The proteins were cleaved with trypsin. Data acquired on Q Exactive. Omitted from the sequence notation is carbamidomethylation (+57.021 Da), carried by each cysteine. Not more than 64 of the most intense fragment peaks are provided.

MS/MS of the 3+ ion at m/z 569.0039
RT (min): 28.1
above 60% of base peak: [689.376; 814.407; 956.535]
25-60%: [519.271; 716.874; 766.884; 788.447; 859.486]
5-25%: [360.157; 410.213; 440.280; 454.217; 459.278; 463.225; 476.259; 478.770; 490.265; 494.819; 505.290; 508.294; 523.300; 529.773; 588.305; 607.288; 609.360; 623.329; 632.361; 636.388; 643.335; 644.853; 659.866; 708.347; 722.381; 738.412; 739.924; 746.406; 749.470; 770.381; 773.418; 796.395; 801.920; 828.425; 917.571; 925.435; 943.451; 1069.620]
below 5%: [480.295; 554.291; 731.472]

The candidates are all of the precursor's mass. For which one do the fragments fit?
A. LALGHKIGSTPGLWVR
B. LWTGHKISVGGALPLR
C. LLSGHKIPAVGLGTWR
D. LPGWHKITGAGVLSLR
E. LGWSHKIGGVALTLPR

Candidate C. Matching the b and y ions to the spectrum gives 0 for A, 0 for B, 14 for C, 0 for D and 0 for E.

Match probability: 99%
Labelled peaks: 459.278 = b9^2 | 478.770 = y9^2 | 480.295 = a5 | 508.294 = b5 | 519.271 = y4 | 632.361 = y5 | 636.388 = b6 | 689.376 = y6 | 731.472 = b7-18 | 739.924 = y14^2 | 749.470 = b7 | 788.447 = y7 | 859.486 = y8 | 917.571 = b9 | 956.535 = y9 | 1069.620 = y10